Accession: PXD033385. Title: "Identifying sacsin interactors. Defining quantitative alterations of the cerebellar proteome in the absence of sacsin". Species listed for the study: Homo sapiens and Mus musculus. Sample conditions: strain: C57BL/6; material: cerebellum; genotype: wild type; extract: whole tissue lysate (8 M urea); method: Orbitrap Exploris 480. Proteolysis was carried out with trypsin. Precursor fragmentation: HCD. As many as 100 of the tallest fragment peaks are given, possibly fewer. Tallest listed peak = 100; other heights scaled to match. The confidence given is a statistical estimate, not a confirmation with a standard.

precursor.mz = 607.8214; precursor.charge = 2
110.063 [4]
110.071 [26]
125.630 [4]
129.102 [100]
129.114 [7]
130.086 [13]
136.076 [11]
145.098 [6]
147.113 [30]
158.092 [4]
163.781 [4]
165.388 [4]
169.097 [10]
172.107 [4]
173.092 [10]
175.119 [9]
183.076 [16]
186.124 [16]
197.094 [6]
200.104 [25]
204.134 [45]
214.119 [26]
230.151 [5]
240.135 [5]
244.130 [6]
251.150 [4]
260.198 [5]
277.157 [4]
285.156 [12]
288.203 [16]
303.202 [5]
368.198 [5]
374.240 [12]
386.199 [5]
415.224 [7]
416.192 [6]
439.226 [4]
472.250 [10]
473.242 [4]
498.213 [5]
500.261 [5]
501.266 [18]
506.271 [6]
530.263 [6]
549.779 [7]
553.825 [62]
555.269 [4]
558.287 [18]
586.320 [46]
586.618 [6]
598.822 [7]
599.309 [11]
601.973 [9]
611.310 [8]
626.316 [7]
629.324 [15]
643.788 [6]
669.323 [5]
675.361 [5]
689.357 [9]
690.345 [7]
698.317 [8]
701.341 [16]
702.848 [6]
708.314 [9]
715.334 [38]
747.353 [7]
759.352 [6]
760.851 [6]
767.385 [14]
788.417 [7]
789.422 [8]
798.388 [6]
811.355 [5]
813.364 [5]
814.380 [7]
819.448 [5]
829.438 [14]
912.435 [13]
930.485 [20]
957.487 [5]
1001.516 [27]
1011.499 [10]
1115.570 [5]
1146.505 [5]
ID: VNATKDPDAVGK (0.99)
PTMs: none | Formula: C51H87N15O19 | Calculated monoisotopic mass: 1213.6303 Da | Error: -1.7 ppm | Matched intensity: 53% | From protein: NADH dehydrogenase [ubiquinone] 1 alpha subcomplex subunit 9, mitochondrial (Ndufa9, Q9DC69) | Protein's organism: Mus musculus | Measured neutral mass: 1213.628 Da | Peptide ends: one end was not made by the enzyme
Annotation:
129.10 → y1-H2O
130.09 → y1-NH3
145.10 → int. AT-CO
147.11 → y1
173.09 → int. AT
186.12 → a2
197.09 → b2-NH3
204.13 → y2
214.12 → b2
230.15 → int. TK
244.13 → int. KD
285.16 → b3
303.20 → y3
368.20 → b4-H2O
374.24 → y4
386.20 → b4
415.22 → y8²⁺
501.27 → y10²⁺
549.78 → y11-NH3²⁺
558.29 → y11²⁺
586.32 → y6
598.82 → p-H2O²⁺
599.31 → p-NH3²⁺
611.31 → b6-H2O
629.32 → b6
701.34 → y7
829.44 → y8
912.44 → b9
930.49 → y9
1001.52 → y10
1011.50 → b10
1115.57 → y11